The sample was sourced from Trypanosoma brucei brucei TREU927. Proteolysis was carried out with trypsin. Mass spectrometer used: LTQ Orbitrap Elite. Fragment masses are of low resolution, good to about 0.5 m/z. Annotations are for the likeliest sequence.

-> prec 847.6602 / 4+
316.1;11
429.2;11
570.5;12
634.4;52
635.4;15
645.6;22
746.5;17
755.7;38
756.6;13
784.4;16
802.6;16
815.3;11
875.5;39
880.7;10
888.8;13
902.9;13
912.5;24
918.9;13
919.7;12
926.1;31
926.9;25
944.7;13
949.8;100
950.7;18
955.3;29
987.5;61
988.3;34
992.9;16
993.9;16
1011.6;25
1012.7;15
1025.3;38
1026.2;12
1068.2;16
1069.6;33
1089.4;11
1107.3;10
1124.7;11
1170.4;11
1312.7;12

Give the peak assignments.
316.1,b3
429.2,b4
634.4,y5
635.4,y5 13C
645.6,b12^2
755.7,b20^3
815.3,b8
880.7,b16^2
918.9,b24^3
926.1,y23^3
949.8,y24^3
987.5,y25^3
993.9,y16^2
1011.6,y8
1012.7,y8 13C
1068.2,y27^3
1124.7,y9

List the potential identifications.
DAELLAAMHAEHIIDEFGYHIYTLPSM[+15.9949]QR (firm, 99%)

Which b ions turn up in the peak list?
b3, b4, b8, b12, b16, b20 and b24.

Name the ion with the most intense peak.
The peak at m/z 949.8 is assigned to y24^3, which represents the last 24 residues (AAMHAEHIIDEFGYHIYTLPSMQR), charge 3+.

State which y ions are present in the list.
y5, y8, y9, y16, y23, y24, y25 and y27.

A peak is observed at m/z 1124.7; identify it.
m/z 1124.7 is identified as y9, representing the last 9 residues (IYTLPSMQR), charge 1+.